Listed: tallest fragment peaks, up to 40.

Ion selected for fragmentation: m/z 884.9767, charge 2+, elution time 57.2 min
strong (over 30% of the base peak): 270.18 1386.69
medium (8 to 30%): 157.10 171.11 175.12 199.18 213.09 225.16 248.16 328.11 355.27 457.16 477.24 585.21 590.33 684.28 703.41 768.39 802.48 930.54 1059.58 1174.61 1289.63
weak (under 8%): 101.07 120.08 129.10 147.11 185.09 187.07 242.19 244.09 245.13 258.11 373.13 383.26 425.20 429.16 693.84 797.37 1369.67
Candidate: VGIIPDDEQVIISTNR
Confidence: 99%
Chemical formula: C76H129N21O27
Precursor mass error: +1.2 ppm
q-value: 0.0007
Neutral mass: 1767.939 Da
Termini: one end was not made by the enzyme
Explained peaks: 175.12 is y1+ | 477.24 is y4+ | 590.33 is y5+ | 703.41 is y6+ | 802.48 is y7+ | 930.54 is y8+ | 1059.58 is y9+ | 1174.61 is y10+ | 1289.63 is y11+ | 1386.69 is y12+ | 693.84 is y12++ | 157.10 is b2+ | 270.18 is b3+ | 383.26 is b4+ | 1369.67 is y12-NH3+ | 129.10 is a2+ | 242.19 is a3+ | 355.27 is a4+ | 171.11 is GI internal | 185.09 is PD-CO internal | 213.09 is PD internal | 258.11 is EQ internal | 328.11 is PDD internal | 373.13 is DEQ internal | 457.16 is PDDE internal | 585.21 is PDDEQ internal | 684.28 is PDDEQV internal | 101.07 is immonium Q

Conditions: The specimen is from Synechococcus elongatus PCC 7942 = FACHB-805. Sample details: strain: PCC 7942; material: isolated thylakoid membranes; genotype: wild type; medium: BG11; treatment: growth light (40 µmol photons m-2 s-1); time: 14 days. Proteins were proteolysed with trypsin. The spectra were recorded on Q Exactive.